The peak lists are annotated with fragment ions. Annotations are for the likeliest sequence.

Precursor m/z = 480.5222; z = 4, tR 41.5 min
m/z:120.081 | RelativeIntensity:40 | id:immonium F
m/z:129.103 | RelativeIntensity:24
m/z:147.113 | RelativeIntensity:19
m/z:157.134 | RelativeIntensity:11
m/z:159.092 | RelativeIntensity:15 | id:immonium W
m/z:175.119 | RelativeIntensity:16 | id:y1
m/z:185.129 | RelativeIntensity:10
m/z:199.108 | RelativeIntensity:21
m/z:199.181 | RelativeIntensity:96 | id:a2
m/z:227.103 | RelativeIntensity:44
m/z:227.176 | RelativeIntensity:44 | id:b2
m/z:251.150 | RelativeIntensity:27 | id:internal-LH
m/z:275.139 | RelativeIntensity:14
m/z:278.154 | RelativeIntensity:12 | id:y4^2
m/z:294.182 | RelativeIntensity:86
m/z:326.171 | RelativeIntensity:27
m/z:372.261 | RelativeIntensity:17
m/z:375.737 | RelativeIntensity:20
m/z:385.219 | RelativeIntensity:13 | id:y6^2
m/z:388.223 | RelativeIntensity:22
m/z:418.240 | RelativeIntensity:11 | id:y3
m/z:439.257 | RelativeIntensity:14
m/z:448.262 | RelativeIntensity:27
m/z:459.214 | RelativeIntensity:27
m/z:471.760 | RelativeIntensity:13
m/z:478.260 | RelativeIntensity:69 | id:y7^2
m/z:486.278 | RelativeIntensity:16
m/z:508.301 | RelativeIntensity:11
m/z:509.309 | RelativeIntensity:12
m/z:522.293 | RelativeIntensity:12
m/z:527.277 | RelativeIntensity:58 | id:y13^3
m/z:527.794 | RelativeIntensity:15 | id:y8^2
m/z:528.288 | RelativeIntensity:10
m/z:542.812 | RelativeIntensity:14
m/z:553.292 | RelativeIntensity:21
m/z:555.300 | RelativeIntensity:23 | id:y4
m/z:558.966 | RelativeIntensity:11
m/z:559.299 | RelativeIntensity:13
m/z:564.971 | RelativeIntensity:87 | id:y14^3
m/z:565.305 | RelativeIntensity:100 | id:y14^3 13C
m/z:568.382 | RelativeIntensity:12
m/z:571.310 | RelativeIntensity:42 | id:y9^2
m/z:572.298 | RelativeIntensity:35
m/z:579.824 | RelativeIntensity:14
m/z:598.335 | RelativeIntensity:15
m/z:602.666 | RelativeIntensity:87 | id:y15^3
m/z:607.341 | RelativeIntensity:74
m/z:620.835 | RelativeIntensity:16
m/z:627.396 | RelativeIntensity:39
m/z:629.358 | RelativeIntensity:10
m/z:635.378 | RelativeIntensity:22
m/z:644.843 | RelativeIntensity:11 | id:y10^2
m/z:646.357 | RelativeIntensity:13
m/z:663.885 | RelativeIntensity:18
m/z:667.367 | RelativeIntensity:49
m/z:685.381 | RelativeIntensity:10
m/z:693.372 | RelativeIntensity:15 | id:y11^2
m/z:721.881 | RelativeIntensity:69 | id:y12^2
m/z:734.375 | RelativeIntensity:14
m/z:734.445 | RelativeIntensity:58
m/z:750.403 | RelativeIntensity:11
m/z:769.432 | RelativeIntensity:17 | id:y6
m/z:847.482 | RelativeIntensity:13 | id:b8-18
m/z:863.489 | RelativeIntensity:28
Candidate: LLLHGPFSVWTIHKDR
Reliability: 99%
PTMs: none
Intensity explained: 48%
Precursor neutral mass: 1918.060 Da
Order not shown by the fragments: T11-I12, K14-D15

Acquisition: Experimental condition: run type: standard. Precursor fragmentation: HCD. These are synthetic peptides, not a digest.